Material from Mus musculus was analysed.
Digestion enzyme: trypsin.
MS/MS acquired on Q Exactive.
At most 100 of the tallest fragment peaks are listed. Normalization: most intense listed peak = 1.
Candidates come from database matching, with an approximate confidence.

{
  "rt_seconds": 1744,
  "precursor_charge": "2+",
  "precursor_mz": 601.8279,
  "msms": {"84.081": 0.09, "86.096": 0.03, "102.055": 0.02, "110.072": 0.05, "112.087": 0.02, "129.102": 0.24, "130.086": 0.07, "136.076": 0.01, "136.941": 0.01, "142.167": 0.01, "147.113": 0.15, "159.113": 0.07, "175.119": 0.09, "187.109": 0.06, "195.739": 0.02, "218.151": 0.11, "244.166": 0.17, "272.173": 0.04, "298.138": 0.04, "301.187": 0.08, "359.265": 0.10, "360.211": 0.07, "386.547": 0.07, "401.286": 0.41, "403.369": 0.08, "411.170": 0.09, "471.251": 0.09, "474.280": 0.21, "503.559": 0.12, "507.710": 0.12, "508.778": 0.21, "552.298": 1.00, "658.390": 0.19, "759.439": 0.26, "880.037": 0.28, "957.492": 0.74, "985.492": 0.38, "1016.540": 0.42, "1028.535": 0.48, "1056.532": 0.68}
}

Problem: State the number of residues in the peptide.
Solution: 11 residues.

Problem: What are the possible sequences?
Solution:
#1 VSEQTRVNAAK [99%]

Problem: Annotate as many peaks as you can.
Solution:
- y1, 147.113
- y2, 218.151
- y6, 658.390
- y7, 759.439
- y9, 1016.540
- y9++, 508.778
- y10++, 552.298
- b2, 187.109
- b9, 985.492
- b10, 1056.532
- y1-H2O, 129.102
- y1-NH3, 130.086
- b3-H2O, 298.138
- a2, 159.113
- imm(K-NH3), 84.081
- imm(E), 102.055
- imm(R-NH3), 112.087

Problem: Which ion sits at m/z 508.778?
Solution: The ion at m/z 508.778 is y9++, corresponding to the last 9 residues (EQTRVNAAK), charge 2+.